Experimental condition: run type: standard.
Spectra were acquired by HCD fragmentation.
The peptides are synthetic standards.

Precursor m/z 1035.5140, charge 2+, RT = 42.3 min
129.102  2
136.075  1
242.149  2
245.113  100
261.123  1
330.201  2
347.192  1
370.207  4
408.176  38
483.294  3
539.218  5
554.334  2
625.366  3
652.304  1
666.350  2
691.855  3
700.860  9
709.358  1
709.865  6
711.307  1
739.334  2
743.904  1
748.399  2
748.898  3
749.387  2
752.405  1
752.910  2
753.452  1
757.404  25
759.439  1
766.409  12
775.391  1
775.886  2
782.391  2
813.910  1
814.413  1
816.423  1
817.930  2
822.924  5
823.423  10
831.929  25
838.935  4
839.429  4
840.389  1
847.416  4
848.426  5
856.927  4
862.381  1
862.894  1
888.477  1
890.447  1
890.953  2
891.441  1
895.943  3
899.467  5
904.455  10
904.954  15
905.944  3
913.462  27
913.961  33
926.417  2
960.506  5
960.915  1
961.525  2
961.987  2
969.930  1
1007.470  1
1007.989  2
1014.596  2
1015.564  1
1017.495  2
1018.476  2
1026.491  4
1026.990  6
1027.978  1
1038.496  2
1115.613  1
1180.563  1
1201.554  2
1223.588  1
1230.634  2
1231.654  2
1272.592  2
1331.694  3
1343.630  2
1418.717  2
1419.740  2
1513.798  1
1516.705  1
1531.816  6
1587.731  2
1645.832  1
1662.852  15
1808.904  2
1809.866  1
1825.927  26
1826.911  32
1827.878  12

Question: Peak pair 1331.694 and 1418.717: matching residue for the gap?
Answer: Peak-to-peak difference 87.023; matches serine (S), residue mass 87.032.

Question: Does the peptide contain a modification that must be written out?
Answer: Modifications to report: none.

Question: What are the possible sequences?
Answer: IQQIAAKNFTDTSLMYPE - 99%

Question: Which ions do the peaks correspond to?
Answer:
245.113	y2+
408.176	y3+
539.218	y4+
652.304	y5+
739.334	y6+
840.389	y7+
1516.705	y13+
1587.731	y14+
242.149	b2+
370.207	b3+
483.294	b4+
554.334	b5+
625.366	b6+
753.452	b7+
1115.613	b10+
1230.634	b11+
1331.694	b12+
666.350	b12++
1418.717	b13+
709.865	b13++
1531.816	b14+
766.409	b14++
1662.852	b15+
831.929	b15++
1825.927	b16+
913.462	b16++
961.987	b17++
905.944	y16-H2O++
700.860	b13-H2O++
1513.798	b14-H2O+
757.404	b14-H2O++
1645.832	b15-NH3+
822.924	b15-H2O++
823.423	b15-NH3++
1808.904	b16-NH3+
904.455	b16-H2O++
904.954	b16-NH3++
1026.491	parent-H2O++
1026.990	parent-NH3++
261.123	int YP
136.075	immonium Y
913.961	b16++ 13C

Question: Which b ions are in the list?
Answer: b2, b3, b4, b5, b6, b7, b10, b11, b12, b13, b14, b15, b16 and b17.